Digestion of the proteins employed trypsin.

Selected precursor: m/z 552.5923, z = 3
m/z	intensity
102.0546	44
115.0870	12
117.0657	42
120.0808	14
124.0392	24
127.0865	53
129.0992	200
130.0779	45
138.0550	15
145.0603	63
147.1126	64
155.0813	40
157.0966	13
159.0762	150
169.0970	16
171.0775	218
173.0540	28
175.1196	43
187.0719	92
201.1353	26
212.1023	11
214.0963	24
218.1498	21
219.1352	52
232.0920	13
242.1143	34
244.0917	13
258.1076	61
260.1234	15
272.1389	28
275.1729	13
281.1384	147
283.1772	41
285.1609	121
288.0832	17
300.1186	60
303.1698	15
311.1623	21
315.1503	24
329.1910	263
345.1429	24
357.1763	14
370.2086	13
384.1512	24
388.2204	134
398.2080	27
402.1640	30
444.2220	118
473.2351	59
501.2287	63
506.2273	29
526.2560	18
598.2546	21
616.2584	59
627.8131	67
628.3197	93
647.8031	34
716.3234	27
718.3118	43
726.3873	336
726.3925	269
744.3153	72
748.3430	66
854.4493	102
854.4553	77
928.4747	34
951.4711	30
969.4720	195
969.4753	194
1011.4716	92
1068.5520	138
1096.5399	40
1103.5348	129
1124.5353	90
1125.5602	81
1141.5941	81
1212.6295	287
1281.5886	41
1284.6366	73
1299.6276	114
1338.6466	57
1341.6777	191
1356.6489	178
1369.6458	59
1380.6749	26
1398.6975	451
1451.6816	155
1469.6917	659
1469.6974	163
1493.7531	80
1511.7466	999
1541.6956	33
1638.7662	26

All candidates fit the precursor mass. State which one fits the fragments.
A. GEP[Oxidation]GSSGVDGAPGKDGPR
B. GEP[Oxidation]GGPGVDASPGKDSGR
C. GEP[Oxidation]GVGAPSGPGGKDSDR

A, which is GEP[Oxidation]GSSGVDGAPGKDGPR. In terms of matched b and y ions, the counts are 13 for A, 6 for B and 6 for C.

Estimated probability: 0.90
Marked peaks: {"y1+ +R": 175.1196, "y3+ +GP": 329.1910, "y4+ +D": 444.2220, "y7+ +PGK": 726.3873, "y9+ +GA": 854.4493, "y10+ +D": 969.4753, "y11+ +V": 1068.5520, "y12+ +G": 1125.5602, "y14+ +SS": 1299.6276, "y15+ +G": 1356.6489, "y16+ +P[Oxidation]": 1469.6974, "b2+ +GE": 187.0719, "b3+ +P[Oxidation]": 300.1186, "y4-NH3++": 214.0963, "y10-H2O+": 951.4711, "y11-NH3++": 526.2560, "y15-H2O+": 1338.6466, "y16-H2O+": 1451.6816, "a2+": 159.0762, "internal GSS": 232.0920, "internal DGA": 244.0917, "internal P[Oxidation]GS": 258.1076, "internal PGK": 283.1772, "internal P[Oxidation]GSS": 345.1429, "internal P[Oxidation]GSSG": 402.1640, "internal P[Oxidation]GSSGV": 501.2287, "immonium E": 102.0546}